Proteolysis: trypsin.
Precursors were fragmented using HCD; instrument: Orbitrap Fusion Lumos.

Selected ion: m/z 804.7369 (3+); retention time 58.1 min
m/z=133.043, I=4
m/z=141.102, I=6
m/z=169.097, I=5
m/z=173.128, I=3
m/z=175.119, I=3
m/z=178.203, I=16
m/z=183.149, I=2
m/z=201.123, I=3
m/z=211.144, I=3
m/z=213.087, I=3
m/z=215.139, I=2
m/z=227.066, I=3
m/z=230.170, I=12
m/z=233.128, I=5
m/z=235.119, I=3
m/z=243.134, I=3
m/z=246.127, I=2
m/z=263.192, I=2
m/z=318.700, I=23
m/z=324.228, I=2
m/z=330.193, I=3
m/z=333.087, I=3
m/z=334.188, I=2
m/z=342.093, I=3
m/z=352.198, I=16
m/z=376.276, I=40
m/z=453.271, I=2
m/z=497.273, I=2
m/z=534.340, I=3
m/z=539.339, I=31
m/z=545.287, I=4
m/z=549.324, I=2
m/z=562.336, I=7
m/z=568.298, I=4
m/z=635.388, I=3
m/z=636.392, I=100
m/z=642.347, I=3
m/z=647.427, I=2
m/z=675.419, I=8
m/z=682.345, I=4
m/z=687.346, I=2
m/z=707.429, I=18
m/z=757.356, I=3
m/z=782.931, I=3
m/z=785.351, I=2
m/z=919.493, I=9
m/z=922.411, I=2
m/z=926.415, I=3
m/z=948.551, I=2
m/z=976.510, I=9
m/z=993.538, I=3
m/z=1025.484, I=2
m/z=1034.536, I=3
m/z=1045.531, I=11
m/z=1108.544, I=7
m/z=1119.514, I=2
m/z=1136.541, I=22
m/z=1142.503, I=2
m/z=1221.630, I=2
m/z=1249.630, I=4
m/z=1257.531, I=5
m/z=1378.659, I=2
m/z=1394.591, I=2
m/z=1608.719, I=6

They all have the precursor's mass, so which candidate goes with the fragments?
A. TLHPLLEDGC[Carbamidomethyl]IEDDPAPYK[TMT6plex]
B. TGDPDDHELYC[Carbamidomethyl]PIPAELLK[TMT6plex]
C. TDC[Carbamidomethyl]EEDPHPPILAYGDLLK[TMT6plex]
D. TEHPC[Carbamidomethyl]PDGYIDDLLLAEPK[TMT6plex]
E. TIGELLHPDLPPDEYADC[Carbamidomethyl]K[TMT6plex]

A, sequence TLHPLLEDGC[Carbamidomethyl]IEDDPAPYK[TMT6plex].

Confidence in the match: 99%
Annotated peaks:
  133.043 immonium C(cam)
  141.102 internal PA-CO
  169.097 internal PA
  183.149 internal PL-CO
  211.144 internal PL
  213.087 internal DP
  215.139 b2
  230.170 cleaved tag
  235.119 internal HP
  243.134 internal LE
  318.700 y3++
  324.228 internal PLL
  333.087 internal DGC[Carbamidomethyl]
  334.188 b3-H2O
  352.198 b3
  376.276 y1
  453.271 internal PLLE
  534.340 a5
  539.339 y2
  562.336 b5
  568.298 internal PLLED
  636.392 y3
  647.427 a6
  675.419 b6
  707.429 y4
  919.493 b8
  976.510 b9
  1034.536 y7
  1108.544 a10
  1136.541 b10
  1221.630 a11
  1249.630 b11
  1378.659 b12
  1608.719 b14